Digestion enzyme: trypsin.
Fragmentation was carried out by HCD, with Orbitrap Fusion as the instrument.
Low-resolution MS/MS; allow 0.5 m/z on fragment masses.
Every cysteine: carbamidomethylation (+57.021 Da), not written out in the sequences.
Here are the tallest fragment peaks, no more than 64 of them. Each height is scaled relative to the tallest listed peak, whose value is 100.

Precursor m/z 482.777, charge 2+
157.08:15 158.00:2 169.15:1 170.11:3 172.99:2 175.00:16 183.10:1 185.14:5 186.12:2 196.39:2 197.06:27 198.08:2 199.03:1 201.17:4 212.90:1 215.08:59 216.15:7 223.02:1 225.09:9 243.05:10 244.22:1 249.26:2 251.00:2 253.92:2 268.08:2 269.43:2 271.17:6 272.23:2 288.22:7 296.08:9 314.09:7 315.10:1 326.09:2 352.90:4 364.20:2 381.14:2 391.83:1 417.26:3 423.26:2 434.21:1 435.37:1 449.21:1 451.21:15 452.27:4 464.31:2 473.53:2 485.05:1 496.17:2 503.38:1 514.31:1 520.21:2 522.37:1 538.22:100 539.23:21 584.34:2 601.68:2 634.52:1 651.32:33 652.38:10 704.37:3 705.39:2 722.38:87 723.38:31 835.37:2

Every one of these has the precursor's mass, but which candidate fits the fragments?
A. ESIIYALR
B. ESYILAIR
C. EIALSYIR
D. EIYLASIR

Result: C, EIALSYIR. Matching b and y ions: 4 for A, 3 for B, 12 for C and 5 for D.

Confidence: 99%
Peak labels:
157.08,y1-18
175.00,y1
215.08,a2
225.09,b2-18
243.05,b2
271.17,y2-17
288.22,y2
296.08,b3-18
314.09,b3
326.09,y5^2+
451.21,y3
452.27,y3 iso1
538.22,y4
539.23,y4 iso1
651.32,y5
652.38,y5 iso1
704.37,y6-18
705.39,y6-18 iso1
722.38,y6
723.38,y6 iso1
835.37,y7